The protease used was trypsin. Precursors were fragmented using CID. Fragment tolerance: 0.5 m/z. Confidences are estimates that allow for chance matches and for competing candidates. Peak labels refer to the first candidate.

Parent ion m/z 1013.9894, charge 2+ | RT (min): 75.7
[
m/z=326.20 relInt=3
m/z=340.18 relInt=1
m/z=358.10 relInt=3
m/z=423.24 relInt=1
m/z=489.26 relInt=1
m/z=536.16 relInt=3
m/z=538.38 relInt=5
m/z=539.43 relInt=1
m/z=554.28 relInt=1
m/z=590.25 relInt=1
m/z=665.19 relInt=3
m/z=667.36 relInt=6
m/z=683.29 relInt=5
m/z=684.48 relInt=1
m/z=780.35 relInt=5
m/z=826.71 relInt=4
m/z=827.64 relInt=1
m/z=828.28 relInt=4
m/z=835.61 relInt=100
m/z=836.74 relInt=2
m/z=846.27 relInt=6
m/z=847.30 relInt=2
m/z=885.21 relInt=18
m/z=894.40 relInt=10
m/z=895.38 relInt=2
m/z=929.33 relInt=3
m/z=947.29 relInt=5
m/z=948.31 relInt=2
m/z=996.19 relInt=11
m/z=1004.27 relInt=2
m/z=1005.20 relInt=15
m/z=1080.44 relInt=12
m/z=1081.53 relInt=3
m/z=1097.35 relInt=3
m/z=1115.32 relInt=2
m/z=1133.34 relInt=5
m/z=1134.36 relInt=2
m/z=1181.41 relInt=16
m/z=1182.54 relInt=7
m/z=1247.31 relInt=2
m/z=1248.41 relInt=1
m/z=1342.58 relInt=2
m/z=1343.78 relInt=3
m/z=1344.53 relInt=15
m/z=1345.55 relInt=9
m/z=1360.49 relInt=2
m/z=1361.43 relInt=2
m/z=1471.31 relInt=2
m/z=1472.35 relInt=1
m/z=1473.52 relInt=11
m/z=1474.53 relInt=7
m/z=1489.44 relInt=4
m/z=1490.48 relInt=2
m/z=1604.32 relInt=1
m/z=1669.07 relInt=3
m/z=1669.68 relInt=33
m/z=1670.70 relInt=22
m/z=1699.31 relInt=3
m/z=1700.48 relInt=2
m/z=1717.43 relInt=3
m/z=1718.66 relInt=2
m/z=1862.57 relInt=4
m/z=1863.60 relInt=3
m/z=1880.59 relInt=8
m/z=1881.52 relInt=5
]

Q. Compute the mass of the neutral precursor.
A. In daltons, 2025.964, from (m/z − 1.00728) × 2.

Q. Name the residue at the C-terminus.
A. It is lysine (K).

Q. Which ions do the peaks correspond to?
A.
423.24,y3 +LYK
538.38,y4 +D
667.36,y5 +E
780.35,y6 +L
894.40,y7 +N
1080.44,y8 +W
1181.41,y9 +T
1344.53,y10 +Y
1473.52,y11 +E
1669.68,y13 +PV
835.61,y13^2
885.21,y14^2 +V
358.10,b3 +EEV
683.29,b6 +PVE
846.27,b7 +Y
947.29,b8 +T
1133.34,b9 +W
1247.31,b10 +N
1360.49,b11 +L
1489.44,b12 +E
1880.59,b15 +DLY
536.16,b5-H2O
665.19,b6-H2O
828.28,b7-H2O
929.33,b8-H2O
1115.32,b9-H2O
1342.58,b11-H2O
1862.57,b15-H2O
1005.20,p-H2O^2
539.43,y4+i
684.48,b6+i
847.30,b7+i
895.38,y7+i
948.31,b8+i
1081.53,y8+i
1134.36,b9+i
1182.54,y9+i
1248.41,b10+i
1345.55,y10+i
1361.43,b11+i
1474.53,y11+i
1490.48,b12+i
1670.70,y13+i
1881.52,b15+i

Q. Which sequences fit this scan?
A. EEVPVEYTWNLEDLYK
How sure: 99%

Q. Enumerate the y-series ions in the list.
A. y3, y4, y5, y6, y7, y8, y9, y10, y11, y13 and y14.

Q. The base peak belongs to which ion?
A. That peak, m/z 835.61, is y13^2: the last 13 residues (PVEYTWNLEDLYK), charge 2+.

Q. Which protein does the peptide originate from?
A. Oligopeptidase F (SAMN02745229_00304, A0A1M5QH76, Butyrivibrio fibrisolvens), residues 10 to 25.